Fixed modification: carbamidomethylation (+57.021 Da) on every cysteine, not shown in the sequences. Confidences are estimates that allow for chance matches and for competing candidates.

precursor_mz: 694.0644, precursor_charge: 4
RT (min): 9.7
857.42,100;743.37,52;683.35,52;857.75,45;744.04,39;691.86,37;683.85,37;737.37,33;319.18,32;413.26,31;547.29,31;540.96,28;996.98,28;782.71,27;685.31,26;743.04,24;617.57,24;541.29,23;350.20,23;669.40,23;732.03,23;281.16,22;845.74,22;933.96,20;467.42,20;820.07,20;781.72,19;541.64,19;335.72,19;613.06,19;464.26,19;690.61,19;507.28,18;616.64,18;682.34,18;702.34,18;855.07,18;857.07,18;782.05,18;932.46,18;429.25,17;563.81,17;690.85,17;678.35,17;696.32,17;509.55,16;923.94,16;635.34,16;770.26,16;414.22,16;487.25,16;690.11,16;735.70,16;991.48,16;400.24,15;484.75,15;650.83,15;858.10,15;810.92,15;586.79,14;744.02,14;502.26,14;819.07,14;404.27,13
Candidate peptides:
1. GFNLDPHEQDTHQQAQEEQQHTR - 0.99
PTMs: none | Calculated mass: 2772.2236 Da | Cleavages seen: 11 of 22 | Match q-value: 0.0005 | From protein: cAMP-dependent protein kinase regulatory subunit (BCY1, P07278) | Location: 104-126 | Species: Saccharomyces cerevisiae | Order not shown by the fragments: G1-F2, L4-D5, P6-H7, Q9-D10, T11-H12, A15-E18, H21-R23
Ions assigned:
413.26	y(3)+
541.29	y(4)+
669.40	y(5)+
563.81	y(9)++
691.86	y(11)++
810.92	y(13)++
932.46	y(15)++
996.98	y(16)++
743.37	y(18)+++
857.42	y(21)+++
319.18	b(3)+
547.29	b(5)+
696.32	b(12)++
404.27	a(4)+

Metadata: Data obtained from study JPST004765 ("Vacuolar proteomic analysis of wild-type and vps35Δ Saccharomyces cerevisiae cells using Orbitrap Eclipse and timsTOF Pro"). The sample was obtained from Saccharomyces cerevisiae. Proteolysis: trypsin. MS2 resolution: low (0.5 m/z tolerance).